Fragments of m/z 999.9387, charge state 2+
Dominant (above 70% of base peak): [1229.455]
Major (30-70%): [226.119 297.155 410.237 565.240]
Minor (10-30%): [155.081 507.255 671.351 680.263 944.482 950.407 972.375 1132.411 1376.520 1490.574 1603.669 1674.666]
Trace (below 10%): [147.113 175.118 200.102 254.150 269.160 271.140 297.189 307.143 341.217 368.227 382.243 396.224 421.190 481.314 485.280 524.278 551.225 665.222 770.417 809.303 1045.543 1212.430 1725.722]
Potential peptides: {"VPGAALNFPC[+57.0215]YEDGSNC[+57.0215]K": 0.99}
Modifications: carbamidomethylation on C10 and carbamidomethylation on C17 | Molecular formula: C85H127N23O29S2 | Theoretical neutral mass: 1997.8611 Da | Explained intensity: 79% | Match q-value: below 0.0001 | Precursor neutral mass: 1997.863 Da | Order not shown by the fragments: P2-G3, G14-S15
Annotation: 147.113 y(1) | 307.143 y(2) | 421.190 y(3) | 565.240 y(5) | 680.263 y(6) | 809.303 y(7) | 972.375 y(8) | 1132.411 y(9) | 1229.455 y(10) | 1376.520 y(11) | 1490.574 y(12) | 1603.669 y(13) | 1674.666 y(14) | 950.407 y(17)^2 | 254.150 b(3) | 396.224 b(5) | 770.417 b(8) | 1212.430 y(10)-17 | 368.227 a(5) | 155.081 internal PG | 200.102 internal GAA | 226.119 internal PGA | 297.155 internal PGAA | 410.237 internal PGAAL | 665.222 internal PC[+57.0215]YED

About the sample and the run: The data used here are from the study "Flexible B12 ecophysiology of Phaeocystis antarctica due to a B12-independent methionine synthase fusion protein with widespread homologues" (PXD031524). Sampled organism(s): Phaeocystis antarctica. The proteins had been digested by trypsin. Instrument for these spectra: Q Exactive.